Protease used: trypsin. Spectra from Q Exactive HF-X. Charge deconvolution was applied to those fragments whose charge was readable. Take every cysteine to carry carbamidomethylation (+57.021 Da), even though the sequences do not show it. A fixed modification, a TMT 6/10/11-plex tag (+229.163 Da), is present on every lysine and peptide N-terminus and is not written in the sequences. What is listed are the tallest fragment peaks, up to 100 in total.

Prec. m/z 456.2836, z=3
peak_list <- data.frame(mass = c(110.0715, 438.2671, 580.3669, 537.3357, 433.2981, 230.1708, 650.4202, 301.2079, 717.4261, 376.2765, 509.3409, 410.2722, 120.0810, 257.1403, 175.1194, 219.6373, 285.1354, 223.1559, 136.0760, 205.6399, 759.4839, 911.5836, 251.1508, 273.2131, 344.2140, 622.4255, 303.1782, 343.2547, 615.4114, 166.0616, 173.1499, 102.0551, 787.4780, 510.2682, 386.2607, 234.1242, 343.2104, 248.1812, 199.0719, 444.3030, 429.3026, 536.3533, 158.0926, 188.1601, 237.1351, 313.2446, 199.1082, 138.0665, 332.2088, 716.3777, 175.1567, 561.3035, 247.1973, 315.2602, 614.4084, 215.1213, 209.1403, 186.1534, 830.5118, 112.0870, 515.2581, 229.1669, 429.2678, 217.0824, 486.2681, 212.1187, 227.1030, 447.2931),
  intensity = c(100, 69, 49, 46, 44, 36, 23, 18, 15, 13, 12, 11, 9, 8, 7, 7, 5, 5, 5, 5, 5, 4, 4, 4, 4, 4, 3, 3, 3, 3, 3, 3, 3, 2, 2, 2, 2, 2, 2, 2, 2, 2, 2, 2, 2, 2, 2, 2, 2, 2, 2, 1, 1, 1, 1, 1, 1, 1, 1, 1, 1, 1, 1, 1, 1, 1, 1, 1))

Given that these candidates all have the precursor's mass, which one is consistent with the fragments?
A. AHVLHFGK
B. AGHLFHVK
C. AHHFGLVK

A

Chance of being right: 99%
Assigned peaks:
mz,ion
376.28,y1
433.30,y2
580.37,y3
717.43,y4
830.51,y5
301.21,b1
438.27,b2
219.64,b2++
537.34,b3
650.42,b4
787.48,b5
273.21,a1
410.27,a2
509.34,a3
622.43,a4
759.48,a5
209.14,int. HV-CO
223.16,int. LH-CO
237.14,int. HV
251.15,int. LH
257.14,int. HF-CO
285.14,int. HF
110.07,imm(H)
120.08,imm(F)
230.17,tag ion